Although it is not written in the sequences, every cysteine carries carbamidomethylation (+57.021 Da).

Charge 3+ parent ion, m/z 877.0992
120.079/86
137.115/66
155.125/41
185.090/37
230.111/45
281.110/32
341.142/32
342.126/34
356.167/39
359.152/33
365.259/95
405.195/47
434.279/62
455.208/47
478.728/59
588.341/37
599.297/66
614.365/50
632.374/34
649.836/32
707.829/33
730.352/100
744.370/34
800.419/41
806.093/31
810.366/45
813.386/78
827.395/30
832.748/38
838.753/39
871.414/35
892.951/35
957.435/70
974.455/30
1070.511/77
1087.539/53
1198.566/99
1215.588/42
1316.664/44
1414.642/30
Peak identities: y1 +K(+8) at 155.125, y3 +PL at 365.259, y6 +PTS(ph) at 730.352, y12 at 1414.642, y12++ at 707.829, b2 +QT at 230.111, b3 +E at 359.152, b7 at 827.395, b8 +F at 974.455, b9 +I at 1087.539, b10 +Q at 1215.588, y1-H2O at 137.115, y4-H3PO4 at 434.279, y6-H3PO4 at 632.374, y7-H3PO4 at 813.386, y12-H3PO4 at 1316.664, b3-H2O at 341.142, b3-NH3 at 342.126, b4-NH3 at 455.208, b7-NH3 at 810.366, b7-H2O++ at 405.195, b8-NH3 at 957.435, b8-H2O++ at 478.728, b9-NH3 at 1070.511, b10-NH3 at 1198.566, b10-H2O++ at 599.297, precursor-NH3+++ at 871.414, int FAH at 356.167, imm. F at 120.079
Assignment: QTELFAHFIQPAAQK(+8)T(ph)PTS(ph)PLK(+8) 98%
Modifications: a heavy SILAC label on K15, phosphorylation on T16, phosphorylation on S19 and a heavy SILAC label on K22
Elemental formula: C101[13C]12H179N25[15N]4O38P2
Share of listed intensity explained: 79%
Bond coverage: 9 of 21
Protein match: SWI/SNF-related matrix-associated actin-dependent regulator of chromatin subfamily A member 5 (SMARCA5, O60264)
Protein positions: 98-119
Precursor neutral mass: 2628.276 Da
Residues whose order the peaks leave open: Q1-T2, L4-H7, P11-T16, P17-S19, P20-L21

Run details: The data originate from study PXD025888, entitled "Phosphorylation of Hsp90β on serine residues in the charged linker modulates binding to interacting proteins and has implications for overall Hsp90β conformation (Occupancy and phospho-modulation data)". Material from Homo sapiens was analysed. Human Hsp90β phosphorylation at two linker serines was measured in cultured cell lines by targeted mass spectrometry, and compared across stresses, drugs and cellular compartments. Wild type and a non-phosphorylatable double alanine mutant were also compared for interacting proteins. Run on Orbitrap Fusion.